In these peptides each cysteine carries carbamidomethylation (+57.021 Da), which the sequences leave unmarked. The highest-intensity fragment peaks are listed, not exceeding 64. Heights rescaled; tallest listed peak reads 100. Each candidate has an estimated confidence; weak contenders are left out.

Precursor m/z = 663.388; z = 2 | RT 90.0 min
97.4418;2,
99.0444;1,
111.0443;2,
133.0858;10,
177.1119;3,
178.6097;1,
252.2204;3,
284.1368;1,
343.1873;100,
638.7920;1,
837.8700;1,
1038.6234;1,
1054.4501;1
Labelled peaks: b_2 +RW = 343.1873
Best match: RWALPVDLSIR (tentative, 60%)

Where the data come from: Species of origin: Mus musculus. Experimental condition: strain: C57BL/6; material: forebrain; time: postnatal day 0; genotype: Mettl14 conditional knockout (Nestin-Cre); treatment: Ythdf2 antibody pull-down; extract: co-immunoprecipitation, in-gel digest. The proteins underwent trypsin digestion. Measured on Q Exactive Plus (HCD).